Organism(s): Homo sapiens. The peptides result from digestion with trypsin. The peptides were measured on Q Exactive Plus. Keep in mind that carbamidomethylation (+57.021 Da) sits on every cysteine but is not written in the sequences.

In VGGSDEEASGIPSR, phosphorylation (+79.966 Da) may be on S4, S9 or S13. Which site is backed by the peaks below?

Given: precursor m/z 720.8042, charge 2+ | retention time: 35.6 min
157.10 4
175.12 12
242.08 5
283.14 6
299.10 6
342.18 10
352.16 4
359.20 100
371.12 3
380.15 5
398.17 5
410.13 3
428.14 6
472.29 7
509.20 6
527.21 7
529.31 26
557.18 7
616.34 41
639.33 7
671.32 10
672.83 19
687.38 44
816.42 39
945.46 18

Placement on S4 fits y6 at 616.34, y7 at 687.38 and y8 at 816.42; placement on S9 does not. Judged by y3 at 359.20, y6 at 616.34 and y7 at 687.38, the fit is to S4 and not to S13. It is on S4, making the peptide VGGS(+79.97)DEEASGIPSR.

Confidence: almost certain
What each peak is: {"y3": 359.20, "y7": 687.38, "y6": 616.34, "y8": 816.42, "y5": 529.31, "y9": 945.46, "y1": 175.12, "y3-NH3": 342.18, "y4": 472.29, "b6-H3PO4": 527.21, "b4-H3PO4": 283.14, "b5-H3PO4": 398.17, "b2": 157.10}